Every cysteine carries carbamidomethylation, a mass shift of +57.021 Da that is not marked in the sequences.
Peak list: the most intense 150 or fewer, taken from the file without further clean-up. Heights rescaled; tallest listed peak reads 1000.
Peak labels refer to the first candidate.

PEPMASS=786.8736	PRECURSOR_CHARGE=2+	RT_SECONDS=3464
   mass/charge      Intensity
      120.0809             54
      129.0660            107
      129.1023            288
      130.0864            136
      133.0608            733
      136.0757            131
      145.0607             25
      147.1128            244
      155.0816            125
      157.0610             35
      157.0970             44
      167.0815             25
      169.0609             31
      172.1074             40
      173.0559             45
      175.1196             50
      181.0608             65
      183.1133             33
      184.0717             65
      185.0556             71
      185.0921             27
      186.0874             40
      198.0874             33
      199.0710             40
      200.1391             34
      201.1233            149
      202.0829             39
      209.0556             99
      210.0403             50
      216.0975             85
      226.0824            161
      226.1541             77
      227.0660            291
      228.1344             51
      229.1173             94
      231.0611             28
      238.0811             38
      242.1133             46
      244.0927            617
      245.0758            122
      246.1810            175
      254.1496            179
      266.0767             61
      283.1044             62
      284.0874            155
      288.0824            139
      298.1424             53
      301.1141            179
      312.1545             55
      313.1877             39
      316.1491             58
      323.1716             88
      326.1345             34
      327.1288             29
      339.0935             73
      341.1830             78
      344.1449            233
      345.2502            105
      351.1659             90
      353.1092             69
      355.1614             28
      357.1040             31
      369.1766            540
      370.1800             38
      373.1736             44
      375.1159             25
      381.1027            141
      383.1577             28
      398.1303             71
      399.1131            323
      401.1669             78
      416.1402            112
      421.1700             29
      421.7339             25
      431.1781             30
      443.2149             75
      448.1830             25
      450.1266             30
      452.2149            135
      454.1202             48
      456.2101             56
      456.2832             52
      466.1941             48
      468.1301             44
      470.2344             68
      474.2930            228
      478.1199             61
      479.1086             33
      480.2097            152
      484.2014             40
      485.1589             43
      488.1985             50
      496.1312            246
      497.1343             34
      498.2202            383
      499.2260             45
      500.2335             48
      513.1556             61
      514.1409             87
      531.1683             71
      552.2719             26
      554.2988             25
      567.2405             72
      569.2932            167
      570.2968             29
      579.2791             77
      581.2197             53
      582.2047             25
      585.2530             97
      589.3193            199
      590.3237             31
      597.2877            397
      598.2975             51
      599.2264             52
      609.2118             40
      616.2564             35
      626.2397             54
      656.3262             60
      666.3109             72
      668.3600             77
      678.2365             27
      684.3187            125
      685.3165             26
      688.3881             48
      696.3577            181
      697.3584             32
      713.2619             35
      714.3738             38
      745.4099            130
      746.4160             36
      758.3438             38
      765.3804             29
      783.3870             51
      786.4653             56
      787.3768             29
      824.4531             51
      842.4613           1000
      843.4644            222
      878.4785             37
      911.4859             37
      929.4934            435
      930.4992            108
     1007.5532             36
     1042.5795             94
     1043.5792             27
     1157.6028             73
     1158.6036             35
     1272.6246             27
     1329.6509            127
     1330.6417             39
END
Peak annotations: 842.4613 [y8] | 244.0927 [b2] | 369.1766 [internal PGVD] | 929.4934 [y9] | 597.2877 [internal PGVDEV] | 498.2202 [internal PGVDE] | 399.1131 [b4-NH3] | 227.0660 [b2-NH3] | 129.1023 [y1-H2O] | 147.1128 [y1] | 344.1449 [internal DDL] | 474.2930 [y4] | 843.4644 [y8 isotope] | 589.3193 [y5] | 254.1496 [internal PGV] | 301.1141 [b3] | 246.1810 [y2] | 226.0824 [b2-H2O] | 284.0874 [b3-NH3] | 201.1233 [internal LS] | 288.0824 [internal GDD] | 130.0864 [y1-NH3] | 745.4099 [y7] | 1329.6509 [y13] | 155.0816 [internal PG] | 245.0758 [internal DE] | 416.1402 [b4] | 930.4992 [y9 isotope] | 345.2502 [y3] | 1042.5795 [y10] | 229.1173 [internal DL] | 514.1409 [b5-NH3] | 216.0975 [a2] | 341.1830 [internal SPGV] | 401.1669 [internal GDDL] | 443.2149 [internal VDEV] | 1157.6028 [y11] | 531.1683 [b5] | 398.1303 [b4-H2O] | 283.1044 [b3-H2O] | 513.1556 [b5-H2O] | 656.3262 [y13-H2O(2+)] | 316.1491 [internal DLS] | 626.2397 [b6-H2O] | 298.1424 [internal DLS-H2O] | 456.2832 [y4-H2O] | 824.4531 [y8-H2O] | 688.3881 [y6] | 242.1133 [internal SPG] | 173.0559 [internal GD] | 499.2260 [internal PGVDE isotope] | 157.0970 [internal GV] | 186.0874 [internal QG] | 370.1800 [internal PGVD isotope] | 911.4859 [y9-H2O] | 746.4160 [y7 isotope] | 1158.6036 [y11 isotope] | 183.1133 [internal LS-H2O] | 590.3237 [y5 isotope] | 431.1781 [internal DDLS] | 231.0611 [internal DD] | 185.0921 [internal SP] | 1043.5792 [y10 isotope] | 1272.6246 [y12] | 145.0607 [internal GD-CO] | 421.7339 [y8(2+)] | 167.0815 [internal SP-H2O]
Call: DQGDDLSPGVDEVVK
Confidence: 98%
PTMs: none | Mass error: +0.7 ppm | Share of listed intensity explained: 63% | Backbone bonds with an ion: 13 of 14 | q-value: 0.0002 | Order taken from the database: D1-Q2

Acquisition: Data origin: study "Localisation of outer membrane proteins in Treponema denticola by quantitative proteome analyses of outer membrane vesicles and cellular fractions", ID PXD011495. The biological source of the sample is Treponema denticola ATCC 35405. Conditions of this sample: strain: ATCC 35405. The digesting enzyme was trypsin. Instrument | Q Exactive.